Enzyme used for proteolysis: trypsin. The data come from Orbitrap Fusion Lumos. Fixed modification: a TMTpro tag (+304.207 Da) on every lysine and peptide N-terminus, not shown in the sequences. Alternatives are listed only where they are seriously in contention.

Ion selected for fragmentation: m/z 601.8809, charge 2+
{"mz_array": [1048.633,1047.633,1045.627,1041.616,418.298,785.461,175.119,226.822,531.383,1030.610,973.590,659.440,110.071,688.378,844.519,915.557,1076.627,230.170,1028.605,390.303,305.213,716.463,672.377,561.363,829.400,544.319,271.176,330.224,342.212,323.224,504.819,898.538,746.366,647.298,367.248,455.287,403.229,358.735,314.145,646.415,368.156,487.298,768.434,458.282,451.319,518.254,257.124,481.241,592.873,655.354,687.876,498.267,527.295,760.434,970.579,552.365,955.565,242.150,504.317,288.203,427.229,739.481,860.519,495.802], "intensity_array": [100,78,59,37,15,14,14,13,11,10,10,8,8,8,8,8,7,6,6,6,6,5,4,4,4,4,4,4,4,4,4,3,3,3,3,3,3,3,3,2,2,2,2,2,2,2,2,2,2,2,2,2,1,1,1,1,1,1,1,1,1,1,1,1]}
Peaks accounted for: 175.119 [y1], 288.203 [y2], 487.298 [y4], 544.319 [y5], 672.377 [y6], 785.461 [y7], 418.298 [b1], 531.383 [b2], 659.440 [b3], 716.463 [b4], 844.519 [b5], 915.557 [b6], 271.176 [y2-NH3], 342.212 [y3-NH3], 527.295 [y5-NH3], 655.354 [y6-NH3], 768.434 [y7-NH3], 898.538 [b6-NH3], 390.303 [a1], 592.873 [parent-H2O^2], 257.124 [internal-GQA], 314.145 [internal-QGQ], 427.229 [internal-LQGQ], 305.213 [intact tag]
Best candidate: ILQGQALR, probability 99%
Mods: only the fixed ones | Mass error: +0.4 ppm | Intensity explained: 24% | Cleavages seen: 7 of 7 | Precursor neutral mass: 1201.747 Da | Stretches of unproven order: none